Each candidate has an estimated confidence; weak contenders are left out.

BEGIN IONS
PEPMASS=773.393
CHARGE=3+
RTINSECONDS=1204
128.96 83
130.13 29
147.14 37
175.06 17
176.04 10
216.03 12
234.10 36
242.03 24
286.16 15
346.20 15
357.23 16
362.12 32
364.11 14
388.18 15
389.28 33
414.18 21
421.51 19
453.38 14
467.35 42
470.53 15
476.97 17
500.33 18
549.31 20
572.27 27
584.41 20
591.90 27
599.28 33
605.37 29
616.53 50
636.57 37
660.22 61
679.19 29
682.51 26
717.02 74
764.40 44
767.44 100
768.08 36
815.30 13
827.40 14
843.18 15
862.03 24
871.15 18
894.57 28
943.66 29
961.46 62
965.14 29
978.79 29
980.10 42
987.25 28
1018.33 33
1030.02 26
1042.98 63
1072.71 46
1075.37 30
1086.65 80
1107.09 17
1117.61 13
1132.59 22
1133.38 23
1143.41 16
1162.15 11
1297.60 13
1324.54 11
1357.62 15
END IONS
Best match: SIRLEFSQGGGPQGGGRGGSAQSK (0.99)
Mods: none
Calculated mass: 2317.1523 Da
Explained intensity: 42%
Bonds covered: 11 of 23
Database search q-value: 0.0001
Ion assignments:
  147.14 y1+
  234.10 y2+
  362.12 y3+
  364.11 y12+++
  357.23 b3+
  599.28 b5+
  1018.33 b9+
  1075.37 b10+
  1132.59 b11+
  843.18 b17++
  943.66 b20++
  978.79 b21++
  1042.98 b22++
  1086.65 b23++
  128.96 y1-H2O+
  216.03 y2-H2O+
  1107.09 y23-H2O++
  815.30 b7-H2O+
  679.19 y16++ or b13++
  961.46 y11+ or b8+
  1357.62 y16+ or b13+
  767.44 prec-H2O+++

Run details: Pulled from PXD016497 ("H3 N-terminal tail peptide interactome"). organism=Xenopus laevis. enzyme=trypsin. Fragmentation: HCD; instrument: Orbitrap Fusion. The fragment scans are low resolution (about ±0.5 m/z).